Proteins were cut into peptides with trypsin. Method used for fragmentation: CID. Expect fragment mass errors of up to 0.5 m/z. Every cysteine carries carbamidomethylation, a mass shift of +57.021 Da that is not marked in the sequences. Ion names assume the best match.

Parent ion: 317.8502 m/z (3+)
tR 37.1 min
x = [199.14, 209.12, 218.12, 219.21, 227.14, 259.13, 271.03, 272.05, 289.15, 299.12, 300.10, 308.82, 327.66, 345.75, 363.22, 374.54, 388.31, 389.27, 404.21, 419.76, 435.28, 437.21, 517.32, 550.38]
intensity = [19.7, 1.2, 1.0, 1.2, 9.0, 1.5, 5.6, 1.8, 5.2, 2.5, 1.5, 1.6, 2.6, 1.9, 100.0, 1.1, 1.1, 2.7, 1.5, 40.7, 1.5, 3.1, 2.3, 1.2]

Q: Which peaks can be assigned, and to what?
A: y2 = 289.15 | y4 = 517.32 | y5++ = 327.66 | y6++ = 363.22 | y7++ = 419.76 | b2 = 227.14 | b4 = 435.28 | b7++ = 389.27 | a2 = 199.14

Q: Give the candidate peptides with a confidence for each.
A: LIAHLDNR
Estimated confidence: 0.99

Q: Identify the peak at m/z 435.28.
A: m/z 435.28 = b4; the first 4 residues (LIAH), charge 1+.